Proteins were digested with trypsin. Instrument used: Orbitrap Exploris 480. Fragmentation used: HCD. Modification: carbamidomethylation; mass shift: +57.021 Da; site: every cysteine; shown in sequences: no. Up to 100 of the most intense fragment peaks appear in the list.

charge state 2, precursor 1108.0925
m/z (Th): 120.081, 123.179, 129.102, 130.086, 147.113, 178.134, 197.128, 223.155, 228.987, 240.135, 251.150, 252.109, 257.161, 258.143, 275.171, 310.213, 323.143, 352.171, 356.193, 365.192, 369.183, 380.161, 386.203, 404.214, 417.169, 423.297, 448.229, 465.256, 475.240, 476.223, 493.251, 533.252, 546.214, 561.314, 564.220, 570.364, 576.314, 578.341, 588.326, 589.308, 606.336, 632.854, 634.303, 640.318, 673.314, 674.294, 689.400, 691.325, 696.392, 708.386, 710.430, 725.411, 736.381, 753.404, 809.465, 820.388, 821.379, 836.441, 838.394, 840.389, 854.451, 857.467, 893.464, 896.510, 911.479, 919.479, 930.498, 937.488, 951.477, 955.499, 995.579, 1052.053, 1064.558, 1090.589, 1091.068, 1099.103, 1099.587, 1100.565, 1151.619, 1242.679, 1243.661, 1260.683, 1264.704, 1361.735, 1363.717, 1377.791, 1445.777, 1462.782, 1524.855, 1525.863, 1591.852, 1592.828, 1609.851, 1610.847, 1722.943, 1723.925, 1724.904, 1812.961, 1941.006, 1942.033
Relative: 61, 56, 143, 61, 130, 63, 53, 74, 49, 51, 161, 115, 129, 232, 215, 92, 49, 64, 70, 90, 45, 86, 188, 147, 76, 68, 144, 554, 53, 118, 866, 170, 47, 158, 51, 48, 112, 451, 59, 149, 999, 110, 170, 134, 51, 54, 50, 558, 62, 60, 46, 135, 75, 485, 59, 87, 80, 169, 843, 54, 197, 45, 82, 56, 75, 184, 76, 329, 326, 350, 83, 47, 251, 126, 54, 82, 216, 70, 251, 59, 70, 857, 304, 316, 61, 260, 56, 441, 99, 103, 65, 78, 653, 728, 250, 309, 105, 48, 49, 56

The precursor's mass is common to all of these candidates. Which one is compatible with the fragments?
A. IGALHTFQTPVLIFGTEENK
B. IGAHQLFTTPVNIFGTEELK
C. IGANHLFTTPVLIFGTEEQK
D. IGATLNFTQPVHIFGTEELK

C: IGANHLFTTPVLIFGTEEQK.

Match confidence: very high, 99%
Fragment annotation:
147.113	y1
275.171	y2
404.214	y3
533.252	y4
634.303	y5
691.325	y6
838.394	y7
951.477	y8
1064.558	y9
1260.683	y11
1361.735	y12
1462.782	y13
1609.851	y14
1722.943	y15
930.498	y16++
356.193	b4
493.251	b5
606.336	b6
753.404	b7
854.451	b8
955.499	b9
1151.619	b11
576.314	b11++
1264.704	b12
632.854	b12++
1377.791	b13
689.400	b13++
1524.855	b14
1941.006	b18
129.102	y1-H2O
130.086	y1-NH3
257.161	y2-H2O
258.143	y2-NH3
386.203	y3-H2O
673.314	y6-H2O
674.294	y6-NH3
820.388	y7-H2O
1242.679	y11-H2O
1243.661	y11-NH3
1592.828	y14-NH3
475.240	b5-H2O
476.223	b5-NH3
588.326	b6-H2O
589.308	b6-NH3
736.381	b7-NH3
836.441	b8-H2O
937.488	b9-H2O
465.256	a5
578.341	a6
725.411	a7
1099.587	prec-NH3++
197.128	int PV
223.155	int HL-CO
251.150	int HL
252.109	int NH
310.213	int PVL
365.192	int NHL
423.297	int PVLI
570.364	int PVLIF
120.081	Imm-F
1525.863	b14 13C
1610.847	y14 13C